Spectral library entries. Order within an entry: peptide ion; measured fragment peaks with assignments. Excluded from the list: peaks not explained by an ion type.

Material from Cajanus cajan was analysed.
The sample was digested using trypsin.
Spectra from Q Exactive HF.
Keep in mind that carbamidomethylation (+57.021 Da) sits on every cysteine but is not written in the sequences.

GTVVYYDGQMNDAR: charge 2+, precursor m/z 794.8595
  1332.562=6.7 (y11 13C)
  1331.568=5.3 (y11)
  1232.500=72.2 (y10)
  1069.438=69.3 (y9)
  1052.419=4.9 (y9-NH3)
  906.376=45.2 (y8)
  889.350=4.1 (y8-NH3)
  791.349=82.3 (y7)
  606.266=6.6 (y5)
  475.225=4.8 (y4)
  357.213=10.9 (b4)
  329.218=11.0 (a4)
  263.138=3.4 (VY internal)
  258.145=22.8 (b3)
  246.156=49.4 (y2)
  240.135=100.0 (b3-H2O)
  235.145=4.9 (VY-CO internal)
  229.130=5.5 (y2-NH3)
  175.119=24.2 (y1)
  158.093=3.8 (y1-NH3)
  136.076=29.3 (imm(Y))
Assignment confidence: confident, 99%

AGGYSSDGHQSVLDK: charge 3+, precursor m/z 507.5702
  1172.547=7.8 (y11)
  1085.519=10.3 (y10)
  998.492=14.3 (y9)
  883.460=8.9 (y8)
  826.444=7.9 (y7)
  689.383=4.9 (y6)
  672.360=10.9 (y6-NH3)
  671.367=22.3 (y6-H2O)
  586.780=11.1 (y11++)
  561.323=10.5 (y5)
  543.265=12.2 (y10++)
  499.748=14.5 (y9++)
  442.235=14.5 (y8++)
  413.726=4.4 (y7++)
  375.224=11.7 (y3)
  336.187=18.4 (y6-H2O++)
  262.139=26.6 (y2)
  221.092=4.4 (GY internal)
  195.088=7.2 (GH internal)
  193.097=34.4 (GY-CO internal)
  186.087=10.1 (b3)
  175.072=4.4 (SS internal)
  158.093=16.2 (a3)
  157.061=4.6 (SS-H2O internal)
  147.113=30.0 (y1)
  136.076=100.0 (imm(Y))
  130.086=21.7 (y1-NH3)
Assignment confidence: confident, 99%

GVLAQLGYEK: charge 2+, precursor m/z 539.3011
  921.504=53.6 (y8)
  808.420=100.0 (y7)
  737.383=35.3 (y6)
  720.356=46.3 (y6-NH3)
  719.372=21.3 (y6-H2O)
  609.324=64.7 (y5)
  496.240=68.9 (y4)
  463.218=6.8 (LGYE internal)
  439.219=21.2 (y3)
  370.209=2.7 (AQLG internal)
  360.189=8.7 (y6-H2O++)
  350.134=5.2 (GYE internal)
  341.218=4.5 (b4)
  334.176=10.4 (LGY internal)
  313.187=16.9 (LAQ internal)
  299.172=5.0 (QLG internal)
  293.113=6.9 (YE internal)
  276.155=21.6 (y2)
  270.181=27.9 (b3)
  258.145=22.1 (y2-H2O)
  221.092=8.5 (GY internal)
  200.103=15.2 (AQ internal)
  193.097=12.5 (GY-CO internal)
  185.129=15.2 (LA internal)
  157.134=23.9 (LA-CO internal)
  157.097=33.3 (b2)
  147.113=20.1 (y1)
  136.076=51.5 (imm(Y))
  130.086=14.3 (y1-NH3)
Assignment confidence: confident, 99%